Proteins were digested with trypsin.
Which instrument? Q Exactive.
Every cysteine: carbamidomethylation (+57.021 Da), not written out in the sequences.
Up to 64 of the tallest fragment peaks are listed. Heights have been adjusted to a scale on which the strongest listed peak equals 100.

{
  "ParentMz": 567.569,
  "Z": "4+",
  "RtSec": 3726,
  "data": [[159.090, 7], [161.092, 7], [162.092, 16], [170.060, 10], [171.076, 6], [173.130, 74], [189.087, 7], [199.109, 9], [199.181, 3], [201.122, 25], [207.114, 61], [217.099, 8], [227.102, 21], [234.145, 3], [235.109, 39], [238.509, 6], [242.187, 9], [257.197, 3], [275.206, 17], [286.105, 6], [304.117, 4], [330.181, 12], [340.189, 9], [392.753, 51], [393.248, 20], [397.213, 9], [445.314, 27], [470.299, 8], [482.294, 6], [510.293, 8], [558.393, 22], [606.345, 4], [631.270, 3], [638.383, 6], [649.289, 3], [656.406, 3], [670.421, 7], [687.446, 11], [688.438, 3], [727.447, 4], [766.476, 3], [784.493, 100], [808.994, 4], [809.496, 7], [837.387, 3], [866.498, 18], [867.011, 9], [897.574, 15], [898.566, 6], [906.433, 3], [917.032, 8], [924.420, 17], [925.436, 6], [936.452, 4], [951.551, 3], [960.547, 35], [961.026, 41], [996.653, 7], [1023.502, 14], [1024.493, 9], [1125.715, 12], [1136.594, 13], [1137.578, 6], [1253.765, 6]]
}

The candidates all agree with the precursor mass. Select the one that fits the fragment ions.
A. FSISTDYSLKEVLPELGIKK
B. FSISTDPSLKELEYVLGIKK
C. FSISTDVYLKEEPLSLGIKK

The peptide is FSISTDYSLKEVLPELGIKK (A). Matched b and y ions: 15 for A, 8 for B and 8 for C.

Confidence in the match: 99%
Peak annotations: 275.206 [y2]; 445.314 [y4]; 558.393 [y5]; 687.446 [y6]; 784.493 [y7]; 392.753 [y7 2+]; 897.574 [y8]; 996.653 [y9]; 1253.765 [y11]; 727.447 [y13 2+]; 808.994 [y14 2+]; 866.498 [y15 2+]; 917.032 [y16 2+]; 960.547 [y17 2+]; 235.109 [b2]; 257.197 [y2-H2O]; 670.421 [y6-NH3]; 766.476 [y7-H2O]; 951.551 [y17-H2O 2+]; 217.099 [b2-H2O]; 330.181 [b3-H2O]; 207.114 [a2]; 161.092 [int. ST-CO]; 171.076 [int. ST-H2O]; 173.130 [int. SI-CO]; 189.087 [int. ST]; 199.109 [int. PE-CO]; 201.122 [int. SI]; 227.102 [int. PE]; 242.187 [int. LK]; 286.105 [int. STD-H2O]; 304.117 [int. STD]; 340.189 [int. LPE]; 470.299 [int. LKEV]; 510.293 [int. PELGI]; 638.383 [int. PELGIK]; 809.496 [y14 2+ isotope]